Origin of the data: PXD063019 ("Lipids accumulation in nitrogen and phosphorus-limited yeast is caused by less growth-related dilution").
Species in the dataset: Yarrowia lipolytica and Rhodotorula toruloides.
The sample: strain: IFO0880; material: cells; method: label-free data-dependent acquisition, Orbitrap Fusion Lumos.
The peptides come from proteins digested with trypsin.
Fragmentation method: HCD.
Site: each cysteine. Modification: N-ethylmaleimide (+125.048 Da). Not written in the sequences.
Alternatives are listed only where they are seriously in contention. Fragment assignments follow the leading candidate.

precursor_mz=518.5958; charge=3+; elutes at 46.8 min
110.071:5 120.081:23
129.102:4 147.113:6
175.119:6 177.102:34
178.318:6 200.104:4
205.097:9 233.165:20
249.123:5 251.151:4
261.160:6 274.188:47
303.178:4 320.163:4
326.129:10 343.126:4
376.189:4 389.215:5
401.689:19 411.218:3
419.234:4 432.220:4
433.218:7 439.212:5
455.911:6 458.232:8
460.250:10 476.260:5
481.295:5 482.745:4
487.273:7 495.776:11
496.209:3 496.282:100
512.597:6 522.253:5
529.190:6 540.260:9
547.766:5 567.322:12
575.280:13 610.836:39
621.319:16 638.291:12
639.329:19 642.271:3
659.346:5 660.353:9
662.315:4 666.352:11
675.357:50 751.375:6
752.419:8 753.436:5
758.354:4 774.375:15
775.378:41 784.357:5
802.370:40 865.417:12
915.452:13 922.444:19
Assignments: 175.12 is y1, 274.19 is y2, 389.22 is y3, 460.25 is y4, 575.28 is y5, 662.32 is y6, 802.37 is y8, 401.69 is y8 2+, 915.45 is y9, 458.23 is y9 2+, 455.91 is y13 3+, 326.13 is b3, 439.21 is b4, 540.26 is b5, 639.33 is b6, 752.42 is b7, 547.77 is b11 2+, 784.36 is y8-H2O, 522.25 is b5-H2O, 621.32 is b6-H2O, 411.22 is a4, 512.60 is precursor-H2O 3+, 343.13 is int GT[Dehydrated]SD, 110.07 is immonium H
Call: MGHITVLGT[Dehydrated]SDADVR
Match confidence: probable
Modified residues: dehydration on T9
Elemental formula: C65H108N20O22S
Matched intensity: 34%
Cleavages seen: 12 of 14
Precursor neutral mass: 1552.766 Da